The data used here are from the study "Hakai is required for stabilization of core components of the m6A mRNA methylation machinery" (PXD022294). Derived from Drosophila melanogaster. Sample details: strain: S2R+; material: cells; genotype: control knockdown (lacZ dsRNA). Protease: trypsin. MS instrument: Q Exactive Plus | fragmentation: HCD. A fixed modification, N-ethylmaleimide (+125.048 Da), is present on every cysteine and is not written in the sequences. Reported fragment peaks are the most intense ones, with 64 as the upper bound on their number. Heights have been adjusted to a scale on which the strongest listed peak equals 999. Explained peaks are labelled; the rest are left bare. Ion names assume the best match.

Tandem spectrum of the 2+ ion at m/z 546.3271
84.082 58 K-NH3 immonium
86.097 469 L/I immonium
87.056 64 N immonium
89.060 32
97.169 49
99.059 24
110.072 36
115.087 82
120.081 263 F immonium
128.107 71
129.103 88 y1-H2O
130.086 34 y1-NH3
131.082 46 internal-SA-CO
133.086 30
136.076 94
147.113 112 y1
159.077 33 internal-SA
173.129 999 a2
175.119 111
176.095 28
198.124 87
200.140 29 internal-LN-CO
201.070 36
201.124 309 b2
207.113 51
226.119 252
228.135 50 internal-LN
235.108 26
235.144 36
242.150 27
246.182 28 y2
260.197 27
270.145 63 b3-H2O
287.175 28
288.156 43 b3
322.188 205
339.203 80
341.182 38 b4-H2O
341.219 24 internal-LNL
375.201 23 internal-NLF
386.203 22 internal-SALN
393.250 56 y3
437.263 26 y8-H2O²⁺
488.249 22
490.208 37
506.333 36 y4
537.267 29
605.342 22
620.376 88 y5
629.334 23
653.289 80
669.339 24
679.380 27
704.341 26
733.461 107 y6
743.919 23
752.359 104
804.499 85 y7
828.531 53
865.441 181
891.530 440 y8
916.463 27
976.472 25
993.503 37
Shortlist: {"SLSALNLFVK": "99%"}
Formula: C51H86N12O14
Backbone bonds with an ion: 8 of 9
Protein match: Nuclear pore complex protein Nup154 (Nup154, Q9V463)
Species: Drosophila melanogaster